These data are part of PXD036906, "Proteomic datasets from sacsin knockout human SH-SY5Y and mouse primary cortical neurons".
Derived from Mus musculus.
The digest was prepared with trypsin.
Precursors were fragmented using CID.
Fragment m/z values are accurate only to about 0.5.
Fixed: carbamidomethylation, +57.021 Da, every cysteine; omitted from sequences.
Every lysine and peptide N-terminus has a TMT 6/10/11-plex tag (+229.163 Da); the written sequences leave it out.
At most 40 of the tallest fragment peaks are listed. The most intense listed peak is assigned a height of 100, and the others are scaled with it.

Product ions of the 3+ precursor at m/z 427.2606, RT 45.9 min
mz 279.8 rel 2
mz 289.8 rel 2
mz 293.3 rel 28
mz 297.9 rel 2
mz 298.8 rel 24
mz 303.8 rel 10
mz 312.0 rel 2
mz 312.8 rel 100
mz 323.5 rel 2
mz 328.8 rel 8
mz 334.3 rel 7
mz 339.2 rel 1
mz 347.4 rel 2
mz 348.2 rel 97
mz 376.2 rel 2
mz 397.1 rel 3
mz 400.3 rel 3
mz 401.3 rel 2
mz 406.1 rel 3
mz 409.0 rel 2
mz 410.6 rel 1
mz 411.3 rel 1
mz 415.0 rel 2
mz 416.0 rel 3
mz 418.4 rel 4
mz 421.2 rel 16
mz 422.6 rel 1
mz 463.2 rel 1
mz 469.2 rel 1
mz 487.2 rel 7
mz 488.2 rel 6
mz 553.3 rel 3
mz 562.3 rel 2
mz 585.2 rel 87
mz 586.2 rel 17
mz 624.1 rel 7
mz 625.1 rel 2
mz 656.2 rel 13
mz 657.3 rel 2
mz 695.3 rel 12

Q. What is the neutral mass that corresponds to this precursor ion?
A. Mass (neutral) 1278.760 Da, computed as (m/z − 1.00728) × 3.

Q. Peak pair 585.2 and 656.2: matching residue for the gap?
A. It works out to 71.0, which fits alanine (A) (residue mass 71.0).

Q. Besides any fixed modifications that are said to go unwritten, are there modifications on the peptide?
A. The answer is no.

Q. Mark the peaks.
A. 293.3 [y5++], 303.8 [b4-H2O++], 312.8 [b4++], 328.8 [y6++], 348.2 [b5++], 400.3 [b2], 421.2 [prec-H2O+++], 487.2 [b3], 553.3 [b9++], 585.2 [y5], 586.2 [y5 iso1], 624.1 [b4], 625.1 [b4 iso1], 656.2 [y6], 657.3 [y6 iso1], 695.3 [b5]

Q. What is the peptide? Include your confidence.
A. VASHAPSLLR [very strong]

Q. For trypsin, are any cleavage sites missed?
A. Count: 0.

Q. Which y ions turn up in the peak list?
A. y5 and y6.